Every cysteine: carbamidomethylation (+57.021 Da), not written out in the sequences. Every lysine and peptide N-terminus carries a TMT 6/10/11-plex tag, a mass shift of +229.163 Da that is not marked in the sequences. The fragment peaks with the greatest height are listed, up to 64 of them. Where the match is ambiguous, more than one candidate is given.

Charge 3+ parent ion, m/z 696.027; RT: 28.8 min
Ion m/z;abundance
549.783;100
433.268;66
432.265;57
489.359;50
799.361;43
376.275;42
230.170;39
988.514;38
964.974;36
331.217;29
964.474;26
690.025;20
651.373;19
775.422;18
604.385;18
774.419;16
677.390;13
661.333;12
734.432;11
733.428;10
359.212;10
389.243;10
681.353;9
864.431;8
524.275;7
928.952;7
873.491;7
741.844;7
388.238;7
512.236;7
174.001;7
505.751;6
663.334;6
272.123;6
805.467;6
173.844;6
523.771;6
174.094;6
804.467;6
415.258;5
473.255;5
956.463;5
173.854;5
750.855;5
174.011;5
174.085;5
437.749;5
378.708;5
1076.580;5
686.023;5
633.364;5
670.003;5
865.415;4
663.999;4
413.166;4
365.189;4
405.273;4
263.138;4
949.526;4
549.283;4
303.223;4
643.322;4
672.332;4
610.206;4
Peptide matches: unassigned

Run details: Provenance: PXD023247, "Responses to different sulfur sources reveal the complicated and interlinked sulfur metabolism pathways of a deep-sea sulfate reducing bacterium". Source organism: Oceanidesulfovibrio marinus. Experimental condition: run type: fraction series; strain: CS1; material: cells. Digestion enzyme: trypsin. MS2 spectra: HCD, acquired on Q Exactive Plus.